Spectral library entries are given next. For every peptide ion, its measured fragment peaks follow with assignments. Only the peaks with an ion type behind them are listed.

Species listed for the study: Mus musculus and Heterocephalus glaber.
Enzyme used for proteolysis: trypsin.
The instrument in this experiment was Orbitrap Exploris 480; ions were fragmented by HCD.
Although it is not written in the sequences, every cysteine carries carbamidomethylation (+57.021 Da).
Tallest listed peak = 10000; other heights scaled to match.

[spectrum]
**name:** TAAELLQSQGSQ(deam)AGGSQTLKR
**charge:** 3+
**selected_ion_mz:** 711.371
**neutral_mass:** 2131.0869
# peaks
	145.098;7163 <a2>
	173.093;8896 <b2>
	175.120;3083 <y1>
	201.088;3669 <internal-AE>
	242.150;1600 <internal-LQ>
	244.129;4297 <b3>
	272.125;1840 <internal-AAE>
	314.170;2690 <internal-AEL>
	373.173;4119 <b4>
	468.251;1514 <b5-H2O>
	486.257;3674 <b5>
	595.808;1354 <y12++>
	703.355;6514 <y14++>
	758.375;6313 <y15-H2O++>
	758.878;10000 <y15-NH3++>
	767.387;7007 <y15++>
	815.421;1831 <y16-NH3++>
	823.922;5361 <y16++>
	846.479;8057 <y8>
	880.472;4766 <y17++>
	917.527;6885 <y9>
	980.520;3542 <y19++>
	1046.558;2944 <y10>
	1133.601;1855 <y11>
	1190.620;5347 <y12>
	1318.690;1704 <y13>
	1405.720;2834 <y14>
Confidence: 99%